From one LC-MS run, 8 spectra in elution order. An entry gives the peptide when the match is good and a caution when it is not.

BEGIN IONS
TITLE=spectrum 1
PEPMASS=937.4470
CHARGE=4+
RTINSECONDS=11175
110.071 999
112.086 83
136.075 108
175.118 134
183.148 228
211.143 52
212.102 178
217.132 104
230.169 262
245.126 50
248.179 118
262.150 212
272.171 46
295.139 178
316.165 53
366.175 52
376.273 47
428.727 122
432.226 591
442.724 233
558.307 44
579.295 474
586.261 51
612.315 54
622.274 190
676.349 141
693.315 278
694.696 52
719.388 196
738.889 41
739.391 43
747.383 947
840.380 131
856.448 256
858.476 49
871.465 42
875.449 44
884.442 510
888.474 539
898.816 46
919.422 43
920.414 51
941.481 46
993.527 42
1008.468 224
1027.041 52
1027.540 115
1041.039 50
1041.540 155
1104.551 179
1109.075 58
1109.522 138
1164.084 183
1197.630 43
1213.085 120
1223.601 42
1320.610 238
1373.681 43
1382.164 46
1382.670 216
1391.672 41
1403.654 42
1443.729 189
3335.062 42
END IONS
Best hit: [TMT6plex]-SDFPAHPIEPRPPAPGGQYT[Phospho]PNTAPFAGSSESR as its M+2 isotope - 98%
Peaks accounted for: 110.071 = imm. H, 112.086 = imm. R-NH3, 136.075 = imm. Y, 175.118 = y_1, 183.148 = internal PI-CO, 211.143 = internal PI, 212.102 = internal PN, 230.169 = cleaved tag, 245.126 = y_2-NH3, 262.150 = y_2, 316.165 = internal FPA, 432.226 = b_2, 442.724 = b_6(2+), 579.295 = b_3, 612.315 = b_9(2+), 622.274 = y_6, 676.349 = b_4, 693.315 = y_7, 719.388 = a_5, 738.889 = b_11(2+), 739.391 = b_11(2+) M+1, 747.383 = b_5, 840.380 = y_8, 856.448 = a_6, 871.465 = b_14(2+), 884.442 = b_6, 919.422 = y_9-H2O, 920.414 = y_9-NH3, 1008.468 = y_10, 1041.039 = b_18(2+), 1041.540 = b_18(2+) M+1, 1109.522 = y_11, 1164.084 = b_20-H3PO4(2+), 1213.085 = b_20(2+), 1320.610 = y_13, 1382.164 = y_27-H3PO4(2+), 1382.670 = y_27-H3PO4(2+) M+1, 1403.654 = y_14-H3PO4

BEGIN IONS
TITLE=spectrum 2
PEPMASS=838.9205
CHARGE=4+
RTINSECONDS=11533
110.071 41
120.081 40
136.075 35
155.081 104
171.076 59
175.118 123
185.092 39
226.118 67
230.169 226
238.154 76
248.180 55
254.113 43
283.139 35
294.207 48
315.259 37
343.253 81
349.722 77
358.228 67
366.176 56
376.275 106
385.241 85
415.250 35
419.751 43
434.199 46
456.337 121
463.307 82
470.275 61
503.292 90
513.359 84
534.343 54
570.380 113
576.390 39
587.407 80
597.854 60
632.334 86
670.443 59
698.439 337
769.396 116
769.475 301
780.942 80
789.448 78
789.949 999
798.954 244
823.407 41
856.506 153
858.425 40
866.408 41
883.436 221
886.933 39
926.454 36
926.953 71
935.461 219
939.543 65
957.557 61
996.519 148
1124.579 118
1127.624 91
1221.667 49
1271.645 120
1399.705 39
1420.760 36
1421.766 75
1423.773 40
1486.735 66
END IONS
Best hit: [TMT6plex]-LIGGQASTTSLGS[Phospho]PGAGTSQFQINHENTLR as its M+1 isotope - 55% / [TMT6plex]-LIGGQASTTS[Phospho]LGSPGAGTSQFQINHENTLR as its M+1 isotope - 25% / [TMT6plex]-LIGGQASTT[Phospho]SLGSPGAGTSQFQINHENTLR as its M+1 isotope - 5% / [TMT6plex]-LIGGQAST[Phospho]TSLGSPGAGTSQFQINHENTLR as its M+1 isotope - 5%
The doubt is over which residue is modified.
Peaks accounted for (first sequence): 110.071 = imm. H, 120.081 = imm. F, 155.081 = internal PG, 175.118 = y_1, 226.118 = internal PGA, 230.169 = cleaved tag, 283.139 = internal PGAG, 315.259 = a_1, 343.253 = b_1, 456.337 = b_2, 503.292 = y_4, 513.359 = b_3, 570.380 = b_4, 632.334 = y_5, 670.443 = a_5, 698.439 = b_5, 769.396 = y_6, 769.475 = b_6, 856.506 = b_7, 858.425 = y_15(2+), 866.408 = y_7-NH3, 883.436 = y_7, 886.933 = y_16(2+), 926.454 = y_17-H2O(2+), 926.953 = y_17-NH3(2+), 935.461 = y_17(2+), 939.543 = b_8-H2O, 957.557 = b_8, 996.519 = y_8, 1124.579 = y_9, 1127.624 = b_10-H2O, 1271.645 = y_10, 1399.705 = y_11, 1486.735 = y_12

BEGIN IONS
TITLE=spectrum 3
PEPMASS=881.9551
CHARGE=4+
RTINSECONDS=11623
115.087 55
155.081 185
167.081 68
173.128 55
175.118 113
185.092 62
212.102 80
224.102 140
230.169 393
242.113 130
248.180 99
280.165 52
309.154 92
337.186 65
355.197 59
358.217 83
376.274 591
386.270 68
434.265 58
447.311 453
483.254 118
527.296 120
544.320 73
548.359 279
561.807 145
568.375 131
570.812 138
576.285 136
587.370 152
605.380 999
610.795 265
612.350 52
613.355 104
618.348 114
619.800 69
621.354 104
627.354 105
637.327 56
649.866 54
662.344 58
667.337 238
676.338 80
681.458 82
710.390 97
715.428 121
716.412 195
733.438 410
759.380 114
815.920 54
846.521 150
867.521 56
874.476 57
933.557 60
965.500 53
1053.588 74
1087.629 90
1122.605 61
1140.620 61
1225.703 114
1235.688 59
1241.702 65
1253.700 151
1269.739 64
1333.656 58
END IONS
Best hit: [TMT6plex]-RLS[Phospho]LGEGESLPSLGGTM[Oxidation]GSAGPGPGSLQGTAK[TMT6plex] as its M+1 isotope - 99%
Peaks accounted for: 155.081 = internal GP, 167.081 = internal PS-H2O, 185.092 = internal PS, 212.102 = internal GPG, 224.102 = internal PGS-H2O, 230.169 = cleaved tag, 242.113 = internal PGS, 309.154 = internal GPGP, 355.197 = internal PSLG, 358.217 = y_5-H2O(2+), 376.274 = y_1, 386.270 = b_1, 434.265 = b_6-H3PO4(2+), 447.311 = y_2, 483.254 = b_6(2+), 527.296 = b_8-H3PO4(2+), 544.320 = y_9(2+), 548.359 = y_3, 568.375 = b_3-H3PO4, 570.812 = b_9-H3PO4(2+), 576.285 = b_8(2+), 587.370 = y_4-H2O, 605.380 = y_4, 610.795 = b_9-H2O(2+), 612.350 = y_11-H2O(2+), 619.800 = b_9(2+), 621.354 = y_11(2+), 627.354 = b_10-H3PO4(2+), 649.866 = y_12(2+), 667.337 = b_10-H2O(2+), 676.338 = b_10(2+), 681.458 = b_4-H3PO4, 715.428 = y_5-H2O, 716.412 = y_5-NH3, 733.438 = y_5, 759.380 = b_12-H2O(2+), 815.920 = b_13-H2O(2+), 846.521 = y_6, 867.521 = b_6-H3PO4, 933.557 = y_7, 965.500 = b_6, 1053.588 = b_8-H3PO4, 1087.629 = y_9, 1140.620 = b_9-H3PO4, 1241.702 = y_11, 1253.700 = b_10-H3PO4, 1333.656 = b_10-H2O

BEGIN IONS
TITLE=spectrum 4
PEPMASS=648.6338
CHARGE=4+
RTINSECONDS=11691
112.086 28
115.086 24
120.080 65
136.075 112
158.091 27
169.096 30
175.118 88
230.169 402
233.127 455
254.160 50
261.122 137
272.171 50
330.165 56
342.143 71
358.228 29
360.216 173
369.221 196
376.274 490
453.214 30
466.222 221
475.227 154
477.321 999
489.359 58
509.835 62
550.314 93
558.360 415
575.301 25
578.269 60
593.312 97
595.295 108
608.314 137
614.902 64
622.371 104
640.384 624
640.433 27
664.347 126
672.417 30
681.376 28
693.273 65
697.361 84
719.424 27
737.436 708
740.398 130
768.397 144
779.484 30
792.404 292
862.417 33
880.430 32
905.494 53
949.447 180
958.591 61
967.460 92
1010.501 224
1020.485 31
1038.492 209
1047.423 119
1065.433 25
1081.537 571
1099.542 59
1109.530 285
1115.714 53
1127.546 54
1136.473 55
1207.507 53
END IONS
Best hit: [TMT6plex]-DFTAQIQTLDIPGEVK[TMT6plex]K[TMT6plex] as its M+1 isotope - 99%
Peaks accounted for: 120.080 = imm. F, 230.169 = cleaved tag, 376.274 = y_1, 509.835 = y_5(2+), 558.360 = y_6(2+), 575.301 = b_3-H2O, 593.312 = b_3, 614.902 = y_7(2+), 664.347 = b_4, 672.417 = y_8(2+), 779.484 = y_10(2+), 792.404 = b_5, 905.494 = b_6, 1115.714 = y_6

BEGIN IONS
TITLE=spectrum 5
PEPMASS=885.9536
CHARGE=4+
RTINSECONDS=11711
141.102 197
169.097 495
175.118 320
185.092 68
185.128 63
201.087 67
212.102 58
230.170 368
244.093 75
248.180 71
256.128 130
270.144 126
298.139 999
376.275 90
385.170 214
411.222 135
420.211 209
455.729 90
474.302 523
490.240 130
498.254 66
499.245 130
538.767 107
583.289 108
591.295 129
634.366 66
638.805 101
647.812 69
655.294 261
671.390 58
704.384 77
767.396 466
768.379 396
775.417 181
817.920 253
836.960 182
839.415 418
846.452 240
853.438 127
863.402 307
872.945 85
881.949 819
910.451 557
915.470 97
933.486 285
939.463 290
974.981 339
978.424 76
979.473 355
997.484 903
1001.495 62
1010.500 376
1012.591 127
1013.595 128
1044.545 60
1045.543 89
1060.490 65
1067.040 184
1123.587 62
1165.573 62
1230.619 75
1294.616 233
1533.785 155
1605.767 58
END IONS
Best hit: [TMT6plex]-M[Oxidation]YDLAASPAEILAADGATPTK[TMT6plex]DNC[Carbamidomethyl]DSVIR as its M+1 isotope - 99%
Peaks accounted for: 141.102 = internal PA-CO, 169.097 = internal PA, 175.118 = y_1, 185.092 = internal SP, 185.128 = internal LA, 201.087 = internal AE, 230.170 = cleaved tag, 244.093 = internal ADG, 256.128 = internal ASP, 270.144 = internal ATP, 298.139 = internal PAE, 385.170 = internal SPAE, 411.222 = internal PAEI, 474.302 = y_4, 591.295 = b_3-CH4SO, 655.294 = b_3, 671.390 = internal PTK[TMT6plex]D, 704.384 = b_4-CH4SO, 767.396 = y_11(2+), 768.379 = b_4, 775.417 = b_5-CH4SO, 817.920 = y_12(2+), 839.415 = b_5, 846.452 = b_6-CH4SO, 853.438 = y_13(2+), 863.402 = y_7, 872.945 = y_14-H2O(2+), 881.949 = y_14(2+), 910.451 = b_6, 933.486 = b_7-CH4SO, 939.463 = y_15(2+), 974.981 = y_16(2+), 978.424 = y_8, 979.473 = b_7-H2O, 997.484 = b_7, 1001.495 = y_17-H2O(2+), 1010.500 = y_17(2+), 1067.040 = y_18(2+), 1123.587 = y_19(2+), 1165.573 = b_9, 1230.619 = b_10-CH4SO, 1294.616 = b_10, 1533.785 = y_11

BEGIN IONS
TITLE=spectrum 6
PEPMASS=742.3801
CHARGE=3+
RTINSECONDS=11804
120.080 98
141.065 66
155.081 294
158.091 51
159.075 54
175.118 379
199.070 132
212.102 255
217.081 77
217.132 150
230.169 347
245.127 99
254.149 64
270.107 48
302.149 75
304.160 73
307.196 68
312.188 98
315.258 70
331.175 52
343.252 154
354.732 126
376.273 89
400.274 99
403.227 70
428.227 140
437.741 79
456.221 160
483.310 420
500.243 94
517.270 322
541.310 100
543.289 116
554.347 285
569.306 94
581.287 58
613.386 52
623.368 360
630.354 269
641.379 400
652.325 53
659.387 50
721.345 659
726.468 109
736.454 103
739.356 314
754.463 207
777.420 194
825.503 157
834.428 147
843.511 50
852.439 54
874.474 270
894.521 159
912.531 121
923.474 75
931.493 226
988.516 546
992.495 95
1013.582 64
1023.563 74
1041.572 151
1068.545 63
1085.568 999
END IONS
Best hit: [TMT6plex]-LGT[Phospho]ASLASEPGGPFINVER as its M+1 isotope - 99%
Peaks accounted for: 120.080 = imm. F, 141.065 = internal AS-H2O, 155.081 = internal PG, 158.091 = y_1-NH3, 159.075 = internal AS, 175.118 = y_1, 199.070 = internal SE-H2O, 212.102 = internal PGG, 217.081 = internal SE, 217.132 = internal PF-CO, 230.169 = cleaved tag, 245.127 = internal PF, 302.149 = internal GPF, 304.160 = y_2, 315.258 = a_1, 343.252 = b_1, 400.274 = b_2, 403.227 = y_3, 437.741 = y_7(2+), 456.221 = internal PGGPF, 483.310 = b_3-H3PO4, 500.243 = y_4-NH3, 517.270 = y_4, 543.289 = y_10(2+), 554.347 = b_4-H3PO4, 569.306 = internal PGGPFI, 581.287 = b_3, 630.354 = y_5, 641.379 = b_5-H3PO4, 652.325 = b_4, 721.345 = b_5-H2O, 739.356 = b_5, 754.463 = b_6-H3PO4, 777.420 = y_6, 825.503 = b_7-H3PO4, 834.428 = b_6-H2O, 852.439 = b_6, 874.474 = y_7, 912.531 = b_8-H3PO4, 923.474 = b_7, 931.493 = y_8, 988.516 = y_9, 992.495 = b_8-H2O, 1041.572 = b_9-H3PO4, 1068.545 = y_10-NH3, 1085.568 = y_10

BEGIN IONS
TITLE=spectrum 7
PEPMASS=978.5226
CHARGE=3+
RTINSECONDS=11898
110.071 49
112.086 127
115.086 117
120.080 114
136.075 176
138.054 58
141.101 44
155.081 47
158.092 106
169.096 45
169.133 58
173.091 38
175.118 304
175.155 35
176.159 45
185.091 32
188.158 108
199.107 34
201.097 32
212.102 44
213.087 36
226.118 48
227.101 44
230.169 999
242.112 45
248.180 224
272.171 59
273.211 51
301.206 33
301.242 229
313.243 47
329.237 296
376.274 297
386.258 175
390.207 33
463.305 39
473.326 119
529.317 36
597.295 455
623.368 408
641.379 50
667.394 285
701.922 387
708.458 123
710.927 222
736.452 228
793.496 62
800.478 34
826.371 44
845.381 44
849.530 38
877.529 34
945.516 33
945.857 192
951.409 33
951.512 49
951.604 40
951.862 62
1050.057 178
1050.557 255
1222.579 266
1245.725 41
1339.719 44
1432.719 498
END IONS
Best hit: [TMT6plex]-VGPGT[Phospho]IPPK[TMT6plex]DPLPWLNDGTTYR as its M+1 isotope - 90%
Peaks accounted for: 112.086 = imm. R-NH3, 136.075 = imm. Y, 155.081 = internal GP, 158.092 = y_1-NH3, 175.118 = y_1, 185.091 = internal DP-CO, 212.102 = internal GPG, 213.087 = internal DP, 230.169 = cleaved tag, 301.242 = a_1, 329.237 = b_1, 386.258 = b_2, 597.295 = y_5, 623.368 = b_5-H3PO4, 667.394 = internal PPK[TMT6plex]D, 701.922 = b_10-H3PO4(2+), 736.452 = b_6-H3PO4, 826.371 = y_7, 877.529 = internal PPK[TMT6plex]DPL, 945.516 = precursor-H3PO4(3+), 945.857 = precursor-H3PO4(3+) M+1, 1050.057 = y_16(2+), 1050.557 = y_16(2+) M+1, 1222.579 = y_10, 1432.719 = y_12

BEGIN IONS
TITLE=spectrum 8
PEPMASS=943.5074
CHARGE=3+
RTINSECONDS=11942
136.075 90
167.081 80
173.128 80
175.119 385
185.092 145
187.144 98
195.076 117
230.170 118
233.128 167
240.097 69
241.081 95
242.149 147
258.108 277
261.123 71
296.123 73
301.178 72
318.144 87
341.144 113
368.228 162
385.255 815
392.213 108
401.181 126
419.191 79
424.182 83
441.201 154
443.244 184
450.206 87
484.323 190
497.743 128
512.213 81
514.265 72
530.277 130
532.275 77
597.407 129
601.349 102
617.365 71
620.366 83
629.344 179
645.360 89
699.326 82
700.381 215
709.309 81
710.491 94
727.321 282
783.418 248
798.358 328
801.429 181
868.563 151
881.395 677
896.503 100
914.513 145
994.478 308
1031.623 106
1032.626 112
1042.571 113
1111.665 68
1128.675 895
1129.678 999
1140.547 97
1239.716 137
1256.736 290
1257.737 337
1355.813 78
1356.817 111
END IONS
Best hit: [TMT6plex]-SGS[Phospho]SVATIQETTVQPYGTLLVPLR as its M+2 isotope - 75% / [TMT6plex]-S[Phospho]GSSVATIQETTVQPYGTLLVPLR as its M+2 isotope - 15% / [TMT6plex]-SGSS[Phospho]VATIQETTVQPYGTLLVPLR as its M+2 isotope - 5%
The doubt is over which residue is modified.
Peaks accounted for (first sequence): 136.075 = imm. Y, 175.119 = y_1, 230.170 = cleaved tag, 233.128 = internal PY-CO, 240.097 = internal QE-H2O, 242.149 = internal IQ, 258.108 = internal QE, 261.123 = internal PY, 318.144 = internal PYG, 368.228 = y_3-NH3, 385.255 = y_3, 419.191 = internal PYGT, 443.244 = b_3-H3PO4, 484.323 = y_4, 530.277 = b_4-H3PO4, 532.275 = internal PYGTL, 597.407 = y_5, 629.344 = b_5-H3PO4, 645.360 = internal PYGTLL, 699.326 = a_5, 700.381 = b_6-H3PO4, 709.309 = b_5-H2O, 710.491 = y_6, 727.321 = b_5, 798.358 = b_6, 801.429 = b_7-H3PO4, 868.563 = y_8, 881.395 = b_7-H2O, 914.513 = b_8-H3PO4, 994.478 = b_8-H2O, 1031.623 = y_9, 1032.626 = y_9 M+1, 1042.571 = b_9-H3PO4, 1128.675 = y_10, 1129.678 = y_10 M+1, 1140.547 = b_9, 1239.716 = y_11-NH3, 1256.736 = y_11, 1257.737 = y_11 M+1, 1355.813 = y_12, 1356.817 = y_12 M+1

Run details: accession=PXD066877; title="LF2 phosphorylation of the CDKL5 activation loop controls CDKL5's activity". The sample is from Chlamydomonas reinhardtii. Sample details: method: TMT 6-plex, Q Exactive Plus. Peptides were produced with trypsin as the protease. Spectra were acquired by HCD fragmentation.